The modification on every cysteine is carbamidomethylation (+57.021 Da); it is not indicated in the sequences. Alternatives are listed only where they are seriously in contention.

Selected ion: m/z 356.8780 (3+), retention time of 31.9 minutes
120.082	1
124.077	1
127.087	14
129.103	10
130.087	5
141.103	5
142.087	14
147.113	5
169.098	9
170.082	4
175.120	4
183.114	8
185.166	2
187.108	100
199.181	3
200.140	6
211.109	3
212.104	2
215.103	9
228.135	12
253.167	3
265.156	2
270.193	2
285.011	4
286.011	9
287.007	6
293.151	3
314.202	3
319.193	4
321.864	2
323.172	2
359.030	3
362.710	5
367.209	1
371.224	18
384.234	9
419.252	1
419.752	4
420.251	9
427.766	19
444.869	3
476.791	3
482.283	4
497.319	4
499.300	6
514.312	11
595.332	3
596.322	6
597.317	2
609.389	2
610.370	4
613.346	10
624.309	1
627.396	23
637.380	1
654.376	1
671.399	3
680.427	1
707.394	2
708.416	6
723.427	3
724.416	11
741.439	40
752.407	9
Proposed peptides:
1. DVINLRPNK [near certain]
Modifications: none
Calculated mass: 1067.6087 Da
Precursor error: +3.2 ppm
Backbone bonds with an ion: 5 of 8
Measured neutral mass: 1067.612 Da
Explained peaks:
m/z 129.103: y1-H2O
m/z 130.087: y1-NH3
m/z 147.113: y1
m/z 187.108: a2
m/z 200.140: internal IN-CO
m/z 212.104: internal PN
m/z 215.103: b2
m/z 228.135: internal IN
m/z 270.193: internal LR
m/z 314.202: y5++
m/z 362.710: y6-NH3++
m/z 371.224: y6++
m/z 384.234: internal NLR
m/z 419.252: y7-NH3++
m/z 427.766: y7++
m/z 497.319: internal INLR
m/z 514.312: y4
m/z 610.370: y5-NH3
m/z 627.396: y5
m/z 724.416: y6-NH3
m/z 741.439: y6

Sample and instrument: Species of origin: Homo sapiens. The technique used to fragment the peptides was HCD.